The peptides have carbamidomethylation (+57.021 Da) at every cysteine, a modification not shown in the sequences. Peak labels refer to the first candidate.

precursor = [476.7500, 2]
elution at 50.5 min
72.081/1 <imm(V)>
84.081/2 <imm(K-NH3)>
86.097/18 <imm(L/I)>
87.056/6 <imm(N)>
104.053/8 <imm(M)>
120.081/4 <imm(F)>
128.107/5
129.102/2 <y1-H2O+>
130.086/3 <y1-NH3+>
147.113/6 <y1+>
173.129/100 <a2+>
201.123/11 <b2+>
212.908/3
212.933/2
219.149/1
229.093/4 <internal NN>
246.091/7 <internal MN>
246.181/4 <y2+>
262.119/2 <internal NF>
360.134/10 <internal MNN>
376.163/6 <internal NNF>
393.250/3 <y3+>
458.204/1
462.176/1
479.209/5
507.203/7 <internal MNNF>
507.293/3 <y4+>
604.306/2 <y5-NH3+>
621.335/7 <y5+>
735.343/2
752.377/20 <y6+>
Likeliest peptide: SIMNNFVK
Assignment confidence: 99%
Modifications: none
Formula: C42H69N11O12S
Calculated monoisotopic mass: 951.4848 Da
Precursor mass error: +0.7 ppm
Backbone bonds with an ion: 6 of 7
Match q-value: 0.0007
From protein: Uncharacterized protein (DPMN_128618, A0A9D4H3H2)

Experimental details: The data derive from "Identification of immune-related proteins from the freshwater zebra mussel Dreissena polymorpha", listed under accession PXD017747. The sample originates from Dreissena polymorpha. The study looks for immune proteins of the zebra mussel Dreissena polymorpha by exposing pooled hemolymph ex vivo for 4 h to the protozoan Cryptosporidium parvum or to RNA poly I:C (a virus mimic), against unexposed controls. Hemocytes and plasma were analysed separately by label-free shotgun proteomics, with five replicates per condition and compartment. Proteins were cut into peptides with trypsin. The instrument used was Q Exactive HF.